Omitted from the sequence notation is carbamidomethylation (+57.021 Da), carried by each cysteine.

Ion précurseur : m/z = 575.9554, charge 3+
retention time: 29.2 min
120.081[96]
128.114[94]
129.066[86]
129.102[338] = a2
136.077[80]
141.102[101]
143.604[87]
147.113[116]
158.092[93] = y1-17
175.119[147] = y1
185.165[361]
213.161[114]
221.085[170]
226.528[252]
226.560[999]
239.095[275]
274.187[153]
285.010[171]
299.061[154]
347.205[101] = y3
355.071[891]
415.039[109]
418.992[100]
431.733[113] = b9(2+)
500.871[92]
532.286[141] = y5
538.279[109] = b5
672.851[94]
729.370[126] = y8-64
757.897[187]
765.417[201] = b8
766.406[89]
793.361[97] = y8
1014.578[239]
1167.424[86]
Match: VGIMHVGAPAGGM[Oxidation]NAATR
Est. probability: 90%
Other possibilities: none close
Mods: oxidation on M13
Error: -0.4 ppm
Matched intensity: 22%
Backbone bonds with an ion: 7 of 17
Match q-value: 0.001
Protein: ATP-dependent 6-phosphofructokinase (FOMPIDRAFT_1026181, S8DTB5)
Residues: 446-463
Precursor neutral mass: 1724.844 Da

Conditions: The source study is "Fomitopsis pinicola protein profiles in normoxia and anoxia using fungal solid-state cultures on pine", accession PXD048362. The sample was obtained from Fomitopsis pinicola. Enzyme used for proteolysis: trypsin. Instrument = Orbitrap Exploris 480.